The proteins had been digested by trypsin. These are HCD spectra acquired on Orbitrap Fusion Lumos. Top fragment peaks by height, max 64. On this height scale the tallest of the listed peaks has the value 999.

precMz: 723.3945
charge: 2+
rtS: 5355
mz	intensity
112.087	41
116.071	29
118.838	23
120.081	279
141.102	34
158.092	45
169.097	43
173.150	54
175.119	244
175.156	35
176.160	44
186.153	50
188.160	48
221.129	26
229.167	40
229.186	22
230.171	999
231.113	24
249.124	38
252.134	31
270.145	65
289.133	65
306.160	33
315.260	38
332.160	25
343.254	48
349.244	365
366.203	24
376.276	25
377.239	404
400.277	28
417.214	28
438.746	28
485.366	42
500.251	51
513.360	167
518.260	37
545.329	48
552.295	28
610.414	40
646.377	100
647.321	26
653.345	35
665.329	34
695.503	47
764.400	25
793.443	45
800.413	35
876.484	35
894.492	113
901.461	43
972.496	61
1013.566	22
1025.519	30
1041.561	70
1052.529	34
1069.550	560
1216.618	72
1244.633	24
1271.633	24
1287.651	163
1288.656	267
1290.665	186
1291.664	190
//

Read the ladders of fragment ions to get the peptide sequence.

From precursor m/z 723.3945 and charge 2+, the neutral mass comes to 1444.774 Da.

The y series goes from the C-terminus, and its starting value is water plus a proton (19.018):
y1 175.119: +156.101 = R
y2 306.160: +131.041 = M
y4 552.295: +246.135 = possibly F + V
y5 653.345: +101.050 = T
y6 800.413: +147.068 = F
y7 901.461: +101.048 = T
y8 972.496: +71.035 = A
y9 1069.550: +97.054 = P
Taking the last y ion from MH+ leaves 376.23 = F with the terminal +229.16

In the b series, reading runs from the N-terminus and begins at a proton (1.007):
b1 377.239: +376.232 = F with the terminal +229.16
b3 545.329: +168.090 = possibly A + P
b4 646.377: +101.048 = T
b5 793.443: +147.066 = F
b6 894.492: +101.049 = T
b7 1041.561: +147.069 = F
From: last b ion; to: whole peptide (MH+ - H2O); difference: 386.21 = a stretch that the mass alone does not identify

From b 1041.561, y 306.160 and the neutral mass: 99.07 = V

Peptide match [TMT6plex]-FPATFTFVMR; calc. mass 1444.774 Da.

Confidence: 0.99
Annotated peaks: 112.087 immonium R-NH3, 120.081 immonium F, 141.102 internal-PA-CO, 158.092 y1-NH3, 169.097 internal-PA, 175.119 y1, 221.129 internal-TF-CO, 230.171 intact tag, 231.113 internal-VM, 249.124 internal-TF, 252.134 internal-PAT-H2O, 270.145 internal-PAT, 289.133 y2-NH3, 306.160 y2, 349.244 a1, 377.239 b1, 417.214 internal-PATF, 518.260 internal-PATFT, 545.329 b3, 552.295 y4, 646.377 b4, 653.345 y5, 665.329 internal-PATFTF, 793.443 b5, 800.413 y6, 876.484 b6-H2O, 894.492 b6, 901.461 y7, 972.496 y8, 1013.566 a7, 1041.561 b7, 1052.529 y9-NH3, 1069.550 y9